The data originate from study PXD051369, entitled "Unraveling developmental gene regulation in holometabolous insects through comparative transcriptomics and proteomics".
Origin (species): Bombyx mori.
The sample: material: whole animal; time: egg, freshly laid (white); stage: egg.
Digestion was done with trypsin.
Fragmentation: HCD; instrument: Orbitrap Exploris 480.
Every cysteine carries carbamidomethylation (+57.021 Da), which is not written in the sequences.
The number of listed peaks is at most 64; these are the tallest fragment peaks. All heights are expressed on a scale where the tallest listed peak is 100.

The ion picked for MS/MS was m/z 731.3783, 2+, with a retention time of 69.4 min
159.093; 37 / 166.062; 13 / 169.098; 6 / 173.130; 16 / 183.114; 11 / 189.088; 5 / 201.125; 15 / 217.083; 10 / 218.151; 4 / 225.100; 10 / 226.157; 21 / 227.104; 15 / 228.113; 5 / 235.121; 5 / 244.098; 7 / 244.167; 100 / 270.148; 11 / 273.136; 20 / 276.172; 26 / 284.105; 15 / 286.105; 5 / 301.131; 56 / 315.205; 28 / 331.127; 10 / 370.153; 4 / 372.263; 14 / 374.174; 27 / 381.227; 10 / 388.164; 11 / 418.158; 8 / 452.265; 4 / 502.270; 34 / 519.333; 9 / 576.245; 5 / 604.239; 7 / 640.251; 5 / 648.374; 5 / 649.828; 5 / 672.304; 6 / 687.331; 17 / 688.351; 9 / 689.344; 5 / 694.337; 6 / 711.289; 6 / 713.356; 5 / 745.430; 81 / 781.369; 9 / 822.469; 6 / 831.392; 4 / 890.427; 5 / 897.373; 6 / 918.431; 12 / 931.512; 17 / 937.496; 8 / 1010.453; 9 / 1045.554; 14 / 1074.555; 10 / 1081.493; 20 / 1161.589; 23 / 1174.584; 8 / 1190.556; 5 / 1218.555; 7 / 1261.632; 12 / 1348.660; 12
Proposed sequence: ISSENWPEFKPK - 99%
PTMs: none | Theoretical neutral mass: 1460.7300 Da | Precursor error: +8.2 ppm | Matched intensity: 49% | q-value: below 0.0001 | From protein: glutathione transferase (GST sigma, Q5CCJ4) | Protein positions: 34-45 | Protein's organism: Bombyx mori | Measured neutral mass: 1460.742 Da | Residues whose order the peaks leave open: S3-E4, P11-K12
Identified fragments: 159.093 (immonium W), 173.130 (a2), 183.114 (b2-H2O), 201.125 (b2), 226.157 (y2-H2O), 244.167 (y2), 270.148 (b3-H2O), 331.127 (internal-SEN), 372.263 (y3), 374.174 (internal-PEF), 418.158 (internal-SSEN), 502.270 (internal-PEFK), 519.333 (y4), 648.374 (y5), 745.430 (y6), 931.512 (y7), 1045.554 (y8), 1261.632 (y10), 1348.660 (y11)